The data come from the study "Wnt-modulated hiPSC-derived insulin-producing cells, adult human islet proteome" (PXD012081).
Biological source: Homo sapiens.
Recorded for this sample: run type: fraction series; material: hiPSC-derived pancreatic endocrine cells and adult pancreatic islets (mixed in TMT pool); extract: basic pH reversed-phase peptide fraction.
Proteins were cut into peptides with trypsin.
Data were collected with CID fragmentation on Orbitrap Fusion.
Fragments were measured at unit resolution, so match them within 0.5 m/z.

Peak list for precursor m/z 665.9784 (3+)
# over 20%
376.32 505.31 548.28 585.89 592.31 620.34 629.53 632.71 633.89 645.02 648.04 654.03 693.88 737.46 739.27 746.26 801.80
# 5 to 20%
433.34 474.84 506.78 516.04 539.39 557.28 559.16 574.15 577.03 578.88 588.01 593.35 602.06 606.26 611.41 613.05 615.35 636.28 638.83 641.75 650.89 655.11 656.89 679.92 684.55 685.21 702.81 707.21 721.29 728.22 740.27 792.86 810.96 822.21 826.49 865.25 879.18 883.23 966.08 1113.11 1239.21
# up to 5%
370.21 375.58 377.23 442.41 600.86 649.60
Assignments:
376.32,y1 +K[+229.1629]
505.31,y2 +E
592.31,y3 +S
739.27,y4 +F
370.21,y4++
826.49,y5 +S
883.23,y6 +G
442.41,y6++
516.04,y7++ +M[+15.9949]
559.16,y8++ +S
588.01,y9++ +G
645.02,y10++ +D
707.21,b5
822.21,b6 +D
879.18,b7 +G
557.28,b9++ +SM[+15.9949]
585.89,b10++ +G
629.53,b11++ +S
702.81,b12++ +F
746.26,b13++ +S
810.96,b14++ +E
721.29,y4-H2O
506.78,y7-H2O++
578.88,y9-H2O++
636.28,y10-H2O++
474.84,b8-H2O++
548.28,b9-H2O++
620.34,b11-H2O++
693.88,b12-H2O++
737.46,b13-H2O++
801.80,b14-H2O++
377.23,y1 M+1
593.35,y3 M+1
740.27,y4 M+1
Possible peptides:
1. [+229.1629]-SSSSEDGSM[+15.9949]GSFSEK[+229.1629] 99%
Modified residues: a TMT 6/10/11-plex tag on the N-terminus, oxidation on M9 and a TMT 6/10/11-plex tag on K15 | Molecular formula: C75[13C]8H132N18[15N]2O34S | Calculated mass: 1994.9145 Da | Share of listed intensity explained: 64% | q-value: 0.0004 | Protein match: ER membrane protein complex subunit 1 (EMC1, Q8N766) | Residues: 345-359 | Organism: Homo sapiens | Neutral mass: 1994.913 Da | Order not fixed by the main ion series: S1-E5